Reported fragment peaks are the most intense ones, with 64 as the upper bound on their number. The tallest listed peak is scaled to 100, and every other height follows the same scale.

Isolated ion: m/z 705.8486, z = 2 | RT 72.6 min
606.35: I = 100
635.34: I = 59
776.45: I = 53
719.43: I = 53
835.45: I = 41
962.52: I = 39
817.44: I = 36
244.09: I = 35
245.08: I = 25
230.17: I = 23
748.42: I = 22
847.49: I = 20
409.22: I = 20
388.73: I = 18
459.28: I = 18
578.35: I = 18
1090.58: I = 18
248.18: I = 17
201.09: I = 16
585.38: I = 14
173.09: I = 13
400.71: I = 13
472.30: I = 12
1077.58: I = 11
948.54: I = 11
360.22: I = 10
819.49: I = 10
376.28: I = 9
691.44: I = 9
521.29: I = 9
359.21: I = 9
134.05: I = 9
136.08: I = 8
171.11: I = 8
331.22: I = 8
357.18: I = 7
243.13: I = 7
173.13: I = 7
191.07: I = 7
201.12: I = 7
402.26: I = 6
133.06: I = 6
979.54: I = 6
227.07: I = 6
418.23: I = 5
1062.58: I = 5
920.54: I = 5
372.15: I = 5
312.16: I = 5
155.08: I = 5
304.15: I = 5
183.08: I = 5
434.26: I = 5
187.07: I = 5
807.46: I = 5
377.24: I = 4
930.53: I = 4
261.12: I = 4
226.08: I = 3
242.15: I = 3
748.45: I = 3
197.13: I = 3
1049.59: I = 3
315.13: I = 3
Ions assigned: {"134.05": "y(1) +D", "377.24": "b(1) +(+229.16)-F", "434.26": "b(2) +G", "521.29": "b(3) +S", "635.34": "b(4) +N", "748.42": "b(5) +I", "835.45": "b(6) +S", "948.54": "b(7) +L", "1077.58": "b(8) +E", "245.08": "y(2)-H2O", "817.44": "b(6)-H2O", "930.53": "b(7)-H2O", "807.46": "a(6)", "920.54": "a(7)", "1049.59": "a(8)", "230.17": "tag ion"}
Best match: (+229.16)-FGSNISLEAED
Match confidence: very high
Not ruled out: none in contention
Precursor mass error: -3.6 ppm
Intensity explained: 29%
Bond coverage: 9 of 10
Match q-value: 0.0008

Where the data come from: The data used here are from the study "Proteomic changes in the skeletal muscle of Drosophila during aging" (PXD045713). Species: Drosophila melanogaster. Peptides were generated by digestion with trypsin. The instrument was Orbitrap Fusion, and the fragmentation method was HCD.